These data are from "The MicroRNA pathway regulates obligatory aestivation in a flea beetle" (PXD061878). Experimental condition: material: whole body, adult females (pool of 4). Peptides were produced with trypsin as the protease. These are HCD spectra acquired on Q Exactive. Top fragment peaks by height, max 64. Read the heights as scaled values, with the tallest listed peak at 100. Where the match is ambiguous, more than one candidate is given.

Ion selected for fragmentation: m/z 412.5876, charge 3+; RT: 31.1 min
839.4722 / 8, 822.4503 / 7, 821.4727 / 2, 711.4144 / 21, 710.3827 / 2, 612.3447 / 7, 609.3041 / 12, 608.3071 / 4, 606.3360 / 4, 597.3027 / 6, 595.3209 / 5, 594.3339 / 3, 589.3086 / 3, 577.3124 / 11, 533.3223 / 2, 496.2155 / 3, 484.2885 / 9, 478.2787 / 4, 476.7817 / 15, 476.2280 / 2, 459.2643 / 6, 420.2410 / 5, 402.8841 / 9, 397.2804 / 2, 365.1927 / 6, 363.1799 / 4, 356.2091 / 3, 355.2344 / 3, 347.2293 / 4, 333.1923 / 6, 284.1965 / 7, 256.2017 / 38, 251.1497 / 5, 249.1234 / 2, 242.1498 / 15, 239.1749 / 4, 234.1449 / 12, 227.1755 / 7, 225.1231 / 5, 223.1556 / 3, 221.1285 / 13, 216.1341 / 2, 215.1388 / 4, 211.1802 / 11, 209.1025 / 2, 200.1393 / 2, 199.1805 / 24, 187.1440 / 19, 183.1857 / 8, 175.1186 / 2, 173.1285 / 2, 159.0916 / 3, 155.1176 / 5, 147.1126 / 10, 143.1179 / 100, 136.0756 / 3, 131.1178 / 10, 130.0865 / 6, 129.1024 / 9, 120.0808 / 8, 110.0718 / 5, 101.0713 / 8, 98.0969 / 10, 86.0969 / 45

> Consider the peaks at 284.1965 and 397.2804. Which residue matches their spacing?
The separation is 113.0839, consistent with leucine or isoleucine (L/I) at residue mass 113.0841.

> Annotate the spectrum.
| m/z | ion |
|---|---|
| 147.1126 | y1 +K |
| 234.1449 | y2 +S |
| 347.2293 | y3 +I |
| 484.2885 | y4 +H |
| 612.3447 | y5 +Q |
| 711.4144 | y6 +V |
| 356.2091 | y6^2+ |
| 839.4722 | y7 +Q |
| 420.2410 | y7^2+ |
| 476.7817 | y8^2+ +L |
| 533.3223 | y9^2+ +L |
| 284.1965 | b2 +[+57.0215]-LL |
| 397.2804 | b3 +L |
| 129.1024 | y1-18 |
| 130.0865 | y1-17 |
| 216.1341 | y2-18 |
| 594.3339 | y5-18 |
| 595.3209 | y5-17 |
| 822.4503 | y7-17 |
| 143.1179 | a1 |
| 256.2017 | a2 |
| 199.1805 | internal-LL-28 |
| 223.1556 | internal-HI-28 |
| 227.1755 | internal-LL |
| 242.1498 | internal-LQ |
| 251.1497 | internal-HI |
| 355.2344 | internal-LLQ |
| 365.1927 | internal-VQH |
| 478.2787 | internal-VQHI |
| 86.0969 | imm. L/I |
| 101.0713 | imm. Q |
| 110.0718 | imm. H |

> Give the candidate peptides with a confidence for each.
1) [+57.0215]-LLLQVQHISK	strong

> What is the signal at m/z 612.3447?
The peak at m/z 612.3447 is y5: the last 5 residues (QHISK), charge 1+.

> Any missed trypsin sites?
The peptide contains none.